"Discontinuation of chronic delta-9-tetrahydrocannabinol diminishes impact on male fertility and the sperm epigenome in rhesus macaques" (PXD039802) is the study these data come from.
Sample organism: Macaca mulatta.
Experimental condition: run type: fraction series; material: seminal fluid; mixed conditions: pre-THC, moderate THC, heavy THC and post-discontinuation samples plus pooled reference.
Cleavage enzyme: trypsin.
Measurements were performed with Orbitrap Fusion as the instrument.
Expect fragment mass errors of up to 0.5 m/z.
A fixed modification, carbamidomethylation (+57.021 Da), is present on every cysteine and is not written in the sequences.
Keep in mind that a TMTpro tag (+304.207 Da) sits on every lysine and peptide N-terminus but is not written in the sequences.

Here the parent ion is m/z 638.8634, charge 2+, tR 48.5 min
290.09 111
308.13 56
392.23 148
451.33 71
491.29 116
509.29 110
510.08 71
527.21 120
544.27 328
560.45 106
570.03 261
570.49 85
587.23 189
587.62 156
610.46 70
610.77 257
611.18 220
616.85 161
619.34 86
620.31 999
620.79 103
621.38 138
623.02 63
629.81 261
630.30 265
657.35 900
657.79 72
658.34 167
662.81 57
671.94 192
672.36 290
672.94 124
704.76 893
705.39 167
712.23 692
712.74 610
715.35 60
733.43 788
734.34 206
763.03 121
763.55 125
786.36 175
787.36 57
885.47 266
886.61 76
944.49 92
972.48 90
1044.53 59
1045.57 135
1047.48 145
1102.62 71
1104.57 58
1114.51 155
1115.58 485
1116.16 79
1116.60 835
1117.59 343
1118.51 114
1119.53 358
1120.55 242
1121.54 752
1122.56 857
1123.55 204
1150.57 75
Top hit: SVELPNTGR
Assignment confidence: 0.99
Alternative assignments: none
PTMs: only the fixed ones; Mass error: +1.2 ppm; Backbone bonds with an ion: 7 of 8; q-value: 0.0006; Neutral mass: 1275.712 Da; Specificity: one end was not made by the enzyme
Fragment assignments:
290.09 111 ?
308.13 56 ?
392.23 148 b_1
451.33 71 ?
491.29 116 b_2
509.29 110 ?
510.08 71 ?
527.21 120 y_5-NH3
544.27 328 y_5
560.45 106 ?
570.03 261 ?
570.49 85 ?
587.23 189 ?
587.62 156 ?
610.46 70 ?
610.77 257 ?
611.18 220 ?
616.85 161 ?
619.34 86 ?
620.31 999 b_3
620.79 103 ?
621.38 138 ?
623.02 63 ?
629.81 261 p-H2O++
630.30 265 ?
657.35 900 y_6
657.79 72 ?
658.34 167 ?
662.81 57 ?
671.94 192 ?
672.36 290 ?
672.94 124 ?
704.76 893 ?
705.39 167 a_4
712.23 692 ?
712.74 610 ?
715.35 60 b_4-H2O
733.43 788 b_4
734.34 206 b_4 13C
763.03 121 ?
763.55 125 ?
786.36 175 y_7
787.36 57 y_7 13C
885.47 266 y_8
886.61 76 y_8 13C
944.49 92 b_6
972.48 90 ?
1044.53 59 ?
1045.57 135 b_7
1047.48 145 ?
1102.62 71 b_8
1104.57 58 ?
1114.51 155 ?
1115.58 485 ?
1116.16 79 ?
1116.60 835 ?
1117.59 343 ?
1118.51 114 ?
1119.53 358 ?
1120.55 242 ?
1121.54 752 ?
1122.56 857 ?
1123.55 204 ?
1150.57 75 ?